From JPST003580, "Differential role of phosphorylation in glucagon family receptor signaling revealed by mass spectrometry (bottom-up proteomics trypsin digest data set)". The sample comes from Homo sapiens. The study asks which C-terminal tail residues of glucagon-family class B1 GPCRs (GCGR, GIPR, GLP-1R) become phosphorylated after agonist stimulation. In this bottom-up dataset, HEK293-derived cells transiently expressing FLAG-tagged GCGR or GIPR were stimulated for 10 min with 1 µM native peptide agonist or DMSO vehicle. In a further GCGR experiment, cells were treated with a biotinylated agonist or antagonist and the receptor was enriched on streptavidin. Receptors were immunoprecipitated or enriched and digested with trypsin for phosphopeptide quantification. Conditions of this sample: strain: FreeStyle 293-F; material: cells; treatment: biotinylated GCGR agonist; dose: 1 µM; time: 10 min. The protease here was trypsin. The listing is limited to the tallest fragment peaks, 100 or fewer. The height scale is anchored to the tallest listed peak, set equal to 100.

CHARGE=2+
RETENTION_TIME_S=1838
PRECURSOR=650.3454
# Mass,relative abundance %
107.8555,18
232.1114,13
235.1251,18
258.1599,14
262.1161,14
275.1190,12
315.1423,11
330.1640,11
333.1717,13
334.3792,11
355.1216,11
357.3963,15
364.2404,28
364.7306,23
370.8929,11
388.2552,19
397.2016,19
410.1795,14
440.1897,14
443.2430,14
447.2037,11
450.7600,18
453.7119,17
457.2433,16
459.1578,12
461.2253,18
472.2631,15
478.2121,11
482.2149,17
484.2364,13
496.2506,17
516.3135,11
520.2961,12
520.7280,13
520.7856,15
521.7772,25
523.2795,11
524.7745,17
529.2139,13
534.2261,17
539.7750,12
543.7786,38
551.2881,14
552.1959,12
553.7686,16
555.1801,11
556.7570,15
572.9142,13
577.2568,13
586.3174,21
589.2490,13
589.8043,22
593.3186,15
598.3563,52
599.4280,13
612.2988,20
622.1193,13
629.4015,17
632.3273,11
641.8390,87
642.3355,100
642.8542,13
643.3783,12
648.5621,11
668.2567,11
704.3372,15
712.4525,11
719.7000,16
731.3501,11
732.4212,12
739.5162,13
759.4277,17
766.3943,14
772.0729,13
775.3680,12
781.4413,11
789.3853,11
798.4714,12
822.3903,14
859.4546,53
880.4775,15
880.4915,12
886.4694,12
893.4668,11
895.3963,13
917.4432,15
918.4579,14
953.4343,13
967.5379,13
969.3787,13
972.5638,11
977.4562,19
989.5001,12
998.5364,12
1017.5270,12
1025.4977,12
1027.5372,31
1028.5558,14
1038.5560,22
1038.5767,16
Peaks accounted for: 388.2552 y3 | 516.3135 y4 | 629.4015 y5 | 880.4915 y7 | 967.5379 y8 | 1038.5767 y9 | 593.3186 y10^2 | 262.1161 b2 | 534.2261 b5 | 1025.4977 b9 | 315.1423 b3-H2O | 895.3963 b8-NH3 | 641.8390 precursor-NH3^2 | 642.3355 precursor-NH3^2 isotope
Hits: {"NFASNHIQLQK": "99%"}
Molecular formula: C57H90N18O17
Calculated mass: 1298.6731 Da
Backbone bonds with an ion: 9 of 10
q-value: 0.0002
Source protein: Cytoplasmic polyadenylation element-binding protein 4 (CPEB4, Q17RY0)
Organism: Homo sapiens
Neutral mass: 1298.676 Da